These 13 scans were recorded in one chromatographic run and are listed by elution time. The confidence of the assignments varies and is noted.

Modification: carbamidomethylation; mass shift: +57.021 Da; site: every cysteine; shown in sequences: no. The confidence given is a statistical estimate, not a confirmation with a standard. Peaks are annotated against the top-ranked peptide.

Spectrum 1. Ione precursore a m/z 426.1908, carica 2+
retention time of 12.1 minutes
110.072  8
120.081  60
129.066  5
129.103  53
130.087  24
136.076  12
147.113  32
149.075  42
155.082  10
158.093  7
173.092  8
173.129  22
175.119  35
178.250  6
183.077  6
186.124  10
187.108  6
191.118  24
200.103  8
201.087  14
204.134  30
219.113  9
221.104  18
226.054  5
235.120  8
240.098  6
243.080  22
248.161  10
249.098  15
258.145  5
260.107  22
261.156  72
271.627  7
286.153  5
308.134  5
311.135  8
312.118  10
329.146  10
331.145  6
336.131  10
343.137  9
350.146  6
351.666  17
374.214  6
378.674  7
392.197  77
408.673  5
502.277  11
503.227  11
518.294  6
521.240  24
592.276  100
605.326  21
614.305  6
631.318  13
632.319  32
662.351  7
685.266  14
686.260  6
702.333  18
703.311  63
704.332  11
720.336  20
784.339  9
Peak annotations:
- y1 +K, 147.11
- y2 +G, 204.13
- y3 +G, 261.16
- y4 +M, 392.20
- y5 +E, 521.24
- y6 +A, 592.28
- y7 +Q, 720.34
- b2 +MQ, 260.11
- b3 +A, 331.15
- y1-H2O, 129.10
- y1-NH3, 130.09
- y2-H2O, 186.12
- y2-NH3, 187.11
- y5-H2O, 503.23
- y7-NH3, 703.31
- y7-H2O++, 351.67
- b2-NH3, 243.08
- internal-AE-CO, 173.09
- internal-AE-H2O, 183.08
- internal-QA, 200.10
- internal-AE, 201.09
- internal-QAE-H2O, 311.14
- internal-QAE, 329.15
Rank 1: MQAEMGGK, secure, 99%
Precursor mass error: -0.8 ppm | Explained intensity: 55% | Backbone bonds with an ion: 7 of 7

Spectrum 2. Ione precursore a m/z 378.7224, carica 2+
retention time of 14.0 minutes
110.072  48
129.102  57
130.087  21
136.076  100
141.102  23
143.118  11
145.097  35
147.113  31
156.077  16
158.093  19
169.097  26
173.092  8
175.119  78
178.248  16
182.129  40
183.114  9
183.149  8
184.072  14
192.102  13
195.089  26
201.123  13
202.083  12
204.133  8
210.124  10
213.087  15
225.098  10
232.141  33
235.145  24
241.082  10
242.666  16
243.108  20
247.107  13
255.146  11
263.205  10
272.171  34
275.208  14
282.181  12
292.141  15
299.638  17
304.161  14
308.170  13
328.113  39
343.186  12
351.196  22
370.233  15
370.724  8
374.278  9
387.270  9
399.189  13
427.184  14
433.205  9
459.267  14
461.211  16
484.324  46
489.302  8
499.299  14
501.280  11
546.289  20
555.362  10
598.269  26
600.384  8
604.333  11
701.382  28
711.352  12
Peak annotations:
- y1 +R, 175.12
- y3 +LV, 387.27
- y4 +P, 484.32
- y4++, 242.67
- y5 +A, 555.36
- b3 +GGS, 202.08
- y1-NH3, 158.09
- b3-H2O, 184.07
Rank 1: GGSAPLVR, probable, 95%
Precursor mass error: +1.7 ppm | Explained intensity: 16% | Backbone bonds with an ion: 4 of 7
Another precursor seems to contribute: VYTAPDDVKK [z=3] - y1 147.11, y2 275.21, y3 374.28, y4 489.30, y5 604.33, y6 701.38

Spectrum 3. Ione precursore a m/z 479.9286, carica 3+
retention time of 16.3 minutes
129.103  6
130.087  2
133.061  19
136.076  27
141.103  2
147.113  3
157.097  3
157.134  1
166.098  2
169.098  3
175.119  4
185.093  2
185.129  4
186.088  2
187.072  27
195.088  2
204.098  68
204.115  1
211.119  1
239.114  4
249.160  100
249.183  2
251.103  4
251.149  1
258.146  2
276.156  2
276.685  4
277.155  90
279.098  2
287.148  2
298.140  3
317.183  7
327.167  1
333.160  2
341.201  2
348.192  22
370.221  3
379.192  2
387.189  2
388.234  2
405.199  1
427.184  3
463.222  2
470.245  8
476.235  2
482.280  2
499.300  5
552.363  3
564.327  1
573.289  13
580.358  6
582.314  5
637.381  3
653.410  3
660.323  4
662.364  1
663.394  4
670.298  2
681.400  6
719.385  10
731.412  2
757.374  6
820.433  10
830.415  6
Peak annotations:
- y1 +K, 147.11
- y2 +E, 276.16
- y3 +E, 405.20
- y4 +A, 476.24
- y5 +P, 573.29
- y5++, 287.15
- y6 +S, 660.32
- y7 +P, 757.37
- y7++, 379.19
- b3 +VNR, 370.22
- b5 +PL, 580.36
- b6 +T, 681.40
- y1-H2O, 129.10
- y1-NH3, 130.09
- y2-H2O, 258.15
- y3-H2O, 387.19
- b6-H2O, 663.39
- a5, 552.36
- a6, 653.41
Rank 1: VNRPLTPSPAEEK, probable, 90%
Precursor mass error: +1.1 ppm | Explained intensity: 13% | Backbone bonds with an ion: 9 of 12
Another precursor seems to contribute: HTGYPGGLR [z=2] - y1 175.12, b2 239.11, y5 499.30, y6 662.36, b7 670.30, y7 719.39, y8 820.43

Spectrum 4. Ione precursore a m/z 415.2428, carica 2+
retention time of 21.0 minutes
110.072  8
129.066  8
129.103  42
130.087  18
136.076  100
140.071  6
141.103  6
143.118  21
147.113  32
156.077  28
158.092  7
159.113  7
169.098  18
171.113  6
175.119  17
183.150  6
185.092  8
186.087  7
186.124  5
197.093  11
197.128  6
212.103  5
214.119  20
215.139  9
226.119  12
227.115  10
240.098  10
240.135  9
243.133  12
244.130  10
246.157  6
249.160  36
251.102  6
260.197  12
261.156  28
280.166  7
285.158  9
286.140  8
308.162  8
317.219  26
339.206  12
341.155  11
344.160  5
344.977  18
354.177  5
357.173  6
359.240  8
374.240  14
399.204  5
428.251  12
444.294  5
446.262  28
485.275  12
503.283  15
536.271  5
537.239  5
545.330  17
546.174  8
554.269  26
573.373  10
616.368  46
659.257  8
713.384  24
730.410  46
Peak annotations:
- y1 +K, 147.11
- y2 +L, 260.20
- y3 +G, 317.22
- y4 +E, 446.26
- y5 +V, 545.33
- y6 +A, 616.37
- y7 +N, 730.41
- b2 +VN, 214.12
- b3 +A, 285.16
- y1-H2O, 129.10
- y1-NH3, 130.09
- y4-H2O, 428.25
- y7-NH3, 713.38
- b2-NH3, 197.09
- a2, 186.12
- internal-VEG, 286.14
Rank 1: VNAVEGLK, secure, 99%
Precursor mass error: +0.6 ppm | Explained intensity: 37% | Backbone bonds with an ion: 7 of 7

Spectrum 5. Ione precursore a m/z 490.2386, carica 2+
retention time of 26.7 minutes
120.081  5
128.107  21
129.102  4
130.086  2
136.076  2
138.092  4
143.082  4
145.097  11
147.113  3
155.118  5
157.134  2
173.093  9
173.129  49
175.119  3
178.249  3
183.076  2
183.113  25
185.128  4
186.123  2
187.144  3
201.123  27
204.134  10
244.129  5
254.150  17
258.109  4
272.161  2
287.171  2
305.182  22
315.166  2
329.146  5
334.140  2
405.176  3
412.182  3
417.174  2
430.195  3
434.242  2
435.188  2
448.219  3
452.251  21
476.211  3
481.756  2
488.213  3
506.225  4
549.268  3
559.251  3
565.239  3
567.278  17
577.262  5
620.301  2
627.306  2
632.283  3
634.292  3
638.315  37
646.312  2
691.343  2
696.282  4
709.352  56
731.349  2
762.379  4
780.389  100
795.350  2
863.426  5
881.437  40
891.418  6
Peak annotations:
- y1 +R, 175.12
- y5, 565.24
- y6 +M, 696.28
- y7 +V, 795.35
- b2 +LA, 185.13
- y6-CH4SO, 632.28
- y7-CH4SO, 731.35
- a2, 157.13
Rank 1: LAVMGM(+15.99)ADR, favoured, 75%; alternatively LAVM(+15.99)GMADR, outside chance, 10%
Same sequence; the site is what is uncertain.
Another precursor seems to contribute: VTAAADFTGK [z=2] - y1 147.11, b2 201.12, y2 204.13, b3 272.16, y3 305.18, y4 452.25, y5 567.28, y6 638.32, y7 709.35, y8 780.39, y9 881.44

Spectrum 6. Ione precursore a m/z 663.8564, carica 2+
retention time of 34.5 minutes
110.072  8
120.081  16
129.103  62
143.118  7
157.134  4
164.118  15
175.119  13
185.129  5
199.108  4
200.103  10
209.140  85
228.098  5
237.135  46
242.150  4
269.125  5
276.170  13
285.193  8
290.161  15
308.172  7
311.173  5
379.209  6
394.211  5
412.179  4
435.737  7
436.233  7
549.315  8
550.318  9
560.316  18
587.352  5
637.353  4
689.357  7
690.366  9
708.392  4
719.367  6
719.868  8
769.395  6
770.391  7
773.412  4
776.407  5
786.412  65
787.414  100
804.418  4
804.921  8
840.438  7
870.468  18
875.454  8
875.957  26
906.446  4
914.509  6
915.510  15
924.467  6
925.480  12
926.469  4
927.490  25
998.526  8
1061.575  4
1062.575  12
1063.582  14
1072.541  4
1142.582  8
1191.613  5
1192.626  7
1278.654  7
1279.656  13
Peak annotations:
- y1 +R, 175.12
- y5, 587.35
- y7 +GE, 773.41
- y8 +P, 870.47
- y8++, 435.74
- y9 +G, 927.49
- y10 +A, 998.53
- y12 +GS, 1142.58
- b2 +LA, 185.13
- b3 +G, 242.15
- b4-H2O, 311.17
- a2, 157.13
Rank 1: LAGSAGPGEAEVIR, probable, 90%
Precursor mass error: +3.3 ppm | Explained intensity: 12% | Backbone bonds with an ion: 8 of 13

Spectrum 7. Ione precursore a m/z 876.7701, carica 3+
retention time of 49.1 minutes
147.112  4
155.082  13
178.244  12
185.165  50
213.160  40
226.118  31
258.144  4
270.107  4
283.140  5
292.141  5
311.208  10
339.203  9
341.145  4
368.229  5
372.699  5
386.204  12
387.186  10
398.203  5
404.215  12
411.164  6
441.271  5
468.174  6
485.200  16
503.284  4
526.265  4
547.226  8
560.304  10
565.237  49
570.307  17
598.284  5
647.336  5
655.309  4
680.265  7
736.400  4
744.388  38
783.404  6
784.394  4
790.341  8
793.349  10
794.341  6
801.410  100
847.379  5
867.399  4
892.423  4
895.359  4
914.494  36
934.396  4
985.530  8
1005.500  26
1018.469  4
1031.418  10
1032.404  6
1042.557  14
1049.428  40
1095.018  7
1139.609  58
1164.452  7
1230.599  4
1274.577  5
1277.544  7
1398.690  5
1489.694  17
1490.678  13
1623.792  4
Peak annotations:
- y1 +K, 147.11
- y3 +QE, 404.22
- y4 +V, 503.28
- y5 +G, 560.30
- y6 +S, 647.34
- y7 +P, 744.39
- y7++, 372.70
- y8 +G, 801.41
- y9 +I, 914.49
- y10 +A, 985.53
- y11 +G, 1042.56
- y12 +P, 1139.61
- y12++, 570.31
- y15 +GSD, 1398.69
- y17 +PQ, 1623.79
- b2 +IV, 213.16
- b4 +ID, 441.27
- b10, 1005.50
- b15, 1489.69
- y2-H2O, 258.14
- y3-H2O, 386.20
- y3-NH3, 387.19
- y8-H2O, 783.40
- a2, 185.17
- internal-PG, 155.08
- internal-PQ, 226.12
- internal-DPG, 270.11
- internal-PQG, 283.14
- internal-PGH, 292.14
- internal-PGAI, 339.20
- internal-DPQ, 341.15
- internal-HGTD, 411.16
- internal-PQGSD, 485.20
- internal-PGHGTD, 565.24
- internal-PSGVQE, 598.28
Rank 1: IVIDPGHGTDPQGSDPGAIGPSGVQEK, secure, 99%
Precursor mass error: +2.2 ppm | Explained intensity: 75% | Backbone bonds with an ion: 15 of 26

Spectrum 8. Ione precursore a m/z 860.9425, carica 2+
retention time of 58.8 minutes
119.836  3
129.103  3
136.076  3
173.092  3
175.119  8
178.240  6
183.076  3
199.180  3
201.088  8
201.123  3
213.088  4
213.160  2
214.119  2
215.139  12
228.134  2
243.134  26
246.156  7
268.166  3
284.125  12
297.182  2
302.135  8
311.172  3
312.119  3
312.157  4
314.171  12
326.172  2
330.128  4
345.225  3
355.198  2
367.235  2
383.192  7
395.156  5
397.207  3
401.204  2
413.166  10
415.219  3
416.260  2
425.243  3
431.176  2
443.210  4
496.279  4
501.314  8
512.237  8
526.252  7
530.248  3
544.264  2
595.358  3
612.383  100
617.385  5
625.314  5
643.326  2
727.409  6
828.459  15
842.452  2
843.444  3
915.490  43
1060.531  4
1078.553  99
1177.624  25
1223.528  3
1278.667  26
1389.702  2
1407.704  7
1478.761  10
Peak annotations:
- y1 +R, 175.12
- y2 +A, 246.16
- y3 +V, 345.23
- y4 +A, 416.26
- y6 +PV, 612.38
- y7 +D, 727.41
- y8 +T, 828.46
- y9 +S, 915.49
- y10 +Y, 1078.55
- y11 +V, 1177.62
- y12 +T, 1278.67
- y13 +E, 1407.70
- y14 +A, 1478.76
- b2 +IE, 243.13
- b3 +A, 314.17
- b4 +E, 443.21
- b5 +T, 544.26
- b6 +V, 643.33
- y6-NH3, 595.36
- y10-H2O, 1060.53
- y13-H2O, 1389.70
- b5-H2O, 526.25
- b6-H2O, 625.31
- a2, 215.14
- a4, 415.22
- internal-EA-CO, 173.09
- internal-EA-H2O, 183.08
- internal-EA, 201.09
- internal-TV, 201.12
- internal-DP, 213.09
- internal-PVA, 268.17
- internal-AET-H2O, 284.13
- internal-AET, 302.14
- internal-EAE-H2O, 312.12
- internal-DPV, 312.16
- internal-EAE, 330.13
- internal-PVAV, 367.24
- internal-DPVA, 383.19
- internal-AETV, 401.20
- internal-EAET, 431.18
- immonium Y, 136.08
Rank 1: IEAETVYSTDPVAVAR, secure, 99%
Precursor mass error: +1.5 ppm | Explained intensity: 85% | Backbone bonds with an ion: 13 of 15

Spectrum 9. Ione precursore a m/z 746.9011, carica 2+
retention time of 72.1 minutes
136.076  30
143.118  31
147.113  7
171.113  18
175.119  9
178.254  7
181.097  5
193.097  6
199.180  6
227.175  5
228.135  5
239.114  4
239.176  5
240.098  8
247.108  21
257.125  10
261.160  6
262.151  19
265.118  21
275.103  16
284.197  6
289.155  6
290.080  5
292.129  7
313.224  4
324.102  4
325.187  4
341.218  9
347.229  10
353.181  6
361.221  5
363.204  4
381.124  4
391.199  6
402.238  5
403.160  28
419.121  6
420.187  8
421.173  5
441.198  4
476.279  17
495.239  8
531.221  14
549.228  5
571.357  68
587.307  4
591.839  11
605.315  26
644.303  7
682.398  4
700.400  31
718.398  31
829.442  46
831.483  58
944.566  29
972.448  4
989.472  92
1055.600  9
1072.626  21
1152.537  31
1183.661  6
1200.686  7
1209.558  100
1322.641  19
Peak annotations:
- y1 +K, 147.11
- y3 +SI, 347.23
- y5 +EE, 605.32
- y6 +I, 718.40
- y7 +L, 831.48
- y8 +I, 944.57
- y9 +Q, 1072.63
- y10 +Q, 1200.69
- b3 +EYQ, 421.17
- b4 +Q, 549.23
- y5-H2O, 587.31
- y9-NH3, 1055.60
- y10-NH3, 1183.66
- y10-H2O++, 591.84
- b2-H2O, 275.10
- b3-H2O, 403.16
- b4-H2O, 531.22
- b5-H2O, 644.30
- a2, 265.12
- internal-YQQ, 420.19
- immonium Y, 136.08
Rank 1: EYQQILIEESIK, secure, 99%
Precursor mass error: +3.7 ppm | Explained intensity: 34% | Backbone bonds with an ion: 8 of 11
Another precursor seems to contribute: GILGYCEEPLVSR [z=2] - b2 171.11, y1 175.12, y2 262.15, b3 284.20, b4 341.22, y3 361.22, y5 571.36, y6 700.40, y7 829.44, y8 989.47, y9 1152.54, y10 1209.56, y11 1322.64

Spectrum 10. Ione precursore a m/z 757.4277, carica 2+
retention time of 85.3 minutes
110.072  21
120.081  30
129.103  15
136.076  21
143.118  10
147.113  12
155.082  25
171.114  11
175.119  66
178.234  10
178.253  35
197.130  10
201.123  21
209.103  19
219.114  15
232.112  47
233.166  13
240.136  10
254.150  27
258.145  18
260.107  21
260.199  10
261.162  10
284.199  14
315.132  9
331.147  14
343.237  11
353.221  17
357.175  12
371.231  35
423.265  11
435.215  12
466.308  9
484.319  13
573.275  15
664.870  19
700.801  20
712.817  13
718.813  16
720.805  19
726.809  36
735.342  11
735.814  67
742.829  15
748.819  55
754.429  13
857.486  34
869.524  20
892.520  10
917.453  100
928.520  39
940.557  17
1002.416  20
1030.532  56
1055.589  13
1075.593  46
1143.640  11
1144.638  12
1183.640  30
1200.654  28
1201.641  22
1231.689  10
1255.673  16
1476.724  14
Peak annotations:
- y1 +R, 175.12
- y8, 917.45
- y9 +I, 1030.53
- y10 +L, 1143.64
- y11 +G, 1200.65
- b2 +IS, 201.12
- b4 +LG, 371.23
- b5 +L, 484.32
- b4-H2O, 353.22
- b5-H2O, 466.31
- a4, 343.24
- internal-SLG-H2O, 240.14
- internal-SLG, 258.15
- internal-LGL, 284.20
- y10 iso1, 1144.64
Rank 1: ISLGLICPVTAVDR, probable, 90%
Precursor mass error: +4.9 ppm | Explained intensity: 30% | Backbone bonds with an ion: 6 of 13

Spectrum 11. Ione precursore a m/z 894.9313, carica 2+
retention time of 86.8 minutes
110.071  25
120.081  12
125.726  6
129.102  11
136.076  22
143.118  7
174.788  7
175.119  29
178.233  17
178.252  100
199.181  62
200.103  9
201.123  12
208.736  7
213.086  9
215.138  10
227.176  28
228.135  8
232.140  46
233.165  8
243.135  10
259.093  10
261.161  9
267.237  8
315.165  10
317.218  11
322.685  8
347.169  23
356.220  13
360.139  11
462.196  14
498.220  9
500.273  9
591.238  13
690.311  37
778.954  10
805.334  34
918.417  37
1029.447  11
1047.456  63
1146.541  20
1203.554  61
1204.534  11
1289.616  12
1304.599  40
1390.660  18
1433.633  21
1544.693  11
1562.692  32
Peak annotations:
- y1 +R, 175.12
- y2 +G, 232.14
- y3 +D, 347.17
- y4 +D, 462.20
- y5 +E, 591.24
- y6 +V, 690.31
- y7 +D, 805.33
- y8 +I, 918.42
- y9 +E, 1047.46
- y10 +V, 1146.54
- y11 +G, 1203.55
- y12 +T, 1304.60
- y13 +E, 1433.63
- y14 +E, 1562.69
- b2 +II, 227.18
- b3 +E, 356.22
- y9-H2O, 1029.45
- y14-H2O, 1544.69
- a2, 199.18
- internal-IE-CO, 215.14
- internal-IE, 243.14
- internal-EE, 259.09
- internal-EET, 360.14
Rank 1: IIEETGVEIDVEDDGR, secure, 99%
Precursor mass error: +3.1 ppm | Explained intensity: 63% | Backbone bonds with an ion: 14 of 15

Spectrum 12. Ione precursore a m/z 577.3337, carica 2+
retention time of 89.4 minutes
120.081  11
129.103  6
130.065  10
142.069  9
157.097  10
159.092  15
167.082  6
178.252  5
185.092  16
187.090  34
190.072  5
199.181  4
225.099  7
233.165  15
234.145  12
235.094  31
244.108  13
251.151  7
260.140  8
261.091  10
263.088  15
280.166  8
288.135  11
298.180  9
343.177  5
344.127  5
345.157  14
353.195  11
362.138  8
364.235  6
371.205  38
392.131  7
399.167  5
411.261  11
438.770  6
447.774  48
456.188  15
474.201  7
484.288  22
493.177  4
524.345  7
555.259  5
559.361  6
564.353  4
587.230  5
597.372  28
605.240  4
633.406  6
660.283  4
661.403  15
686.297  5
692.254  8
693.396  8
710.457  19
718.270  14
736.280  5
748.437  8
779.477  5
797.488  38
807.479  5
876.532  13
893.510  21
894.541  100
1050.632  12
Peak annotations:
- y6, 693.40
- y8 +SI, 893.51
- y1-H2O, 129.10
- a2, 233.17
- immonium F, 120.08
Rank 1: FLSILQASFK, uncertain, 60%; alternatively anything else, uncertain, 40%

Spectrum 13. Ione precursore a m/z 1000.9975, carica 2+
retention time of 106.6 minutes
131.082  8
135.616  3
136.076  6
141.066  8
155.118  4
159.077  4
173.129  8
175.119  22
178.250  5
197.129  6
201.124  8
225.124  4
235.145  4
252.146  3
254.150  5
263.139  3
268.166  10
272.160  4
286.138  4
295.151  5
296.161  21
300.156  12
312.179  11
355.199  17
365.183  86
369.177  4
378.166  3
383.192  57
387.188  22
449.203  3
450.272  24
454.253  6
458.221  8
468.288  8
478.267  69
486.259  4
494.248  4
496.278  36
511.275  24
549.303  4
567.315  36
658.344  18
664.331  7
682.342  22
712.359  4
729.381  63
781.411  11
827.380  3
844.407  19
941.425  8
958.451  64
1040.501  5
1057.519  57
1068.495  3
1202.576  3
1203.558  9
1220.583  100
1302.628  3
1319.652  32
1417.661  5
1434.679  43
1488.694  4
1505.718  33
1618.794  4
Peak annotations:
- y1 +R, 175.12
- y2 +H, 312.18
- y4 +AA, 454.25
- y5 +G, 511.28
- y6 +F, 658.34
- y7 +A, 729.38
- y8 +D, 844.41
- y9 +N, 958.45
- y10 +V, 1057.52
- y11 +Y, 1220.58
- y12 +V, 1319.65
- y13 +D, 1434.68
- y14 +A, 1505.72
- b2 +(-17.03)-QL, 225.12
- b3 +A, 296.16
- b4 +S, 383.19
- b5 +L, 496.28
- b6 +A, 567.32
- b7 +D, 682.34
- b8 +V, 781.41
- y2-NH3, 295.15
- y5-NH3, 494.25
- y7-NH3, 712.36
- y8-NH3, 827.38
- y9-NH3, 941.43
- y10-NH3, 1040.50
- y11-H2O, 1202.58
- y11-NH3, 1203.56
- y12-NH3, 1302.63
- y13-NH3, 1417.66
- y14-NH3, 1488.69
- b4-H2O, 365.18
- b5-H2O, 478.27
- b6-H2O, 549.30
- b7-H2O, 664.33
- a2, 197.13
- a3, 268.17
- a4, 355.20
- internal-AS-CO, 131.08
- internal-AS-H2O, 141.07
- internal-AS, 159.08
- internal-SL-CO, 173.13
- internal-SL, 201.12
- internal-VY-CO, 235.15
- internal-LAS-H2O, 254.15
- internal-VY, 263.14
- internal-LAS, 272.16
- internal-ADV, 286.14
- internal-LAD, 300.16
- internal-DVY, 378.17
- internal-SLAD, 387.19
- internal-ADVY, 449.20
- immonium Y, 136.08
Rank 1: (-17.03)-QLASLADVYVNDAFGAAHR, secure, 99%
Precursor mass error: +2.6 ppm | Explained intensity: 94% | Backbone bonds with an ion: 16 of 18

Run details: Species sampled: Moorella thermoacetica ATCC 39073. Enzyme used for proteolysis: trypsin. The measurements used Orbitrap Fusion Lumos as the mass spectrometer and HCD for fragmentation.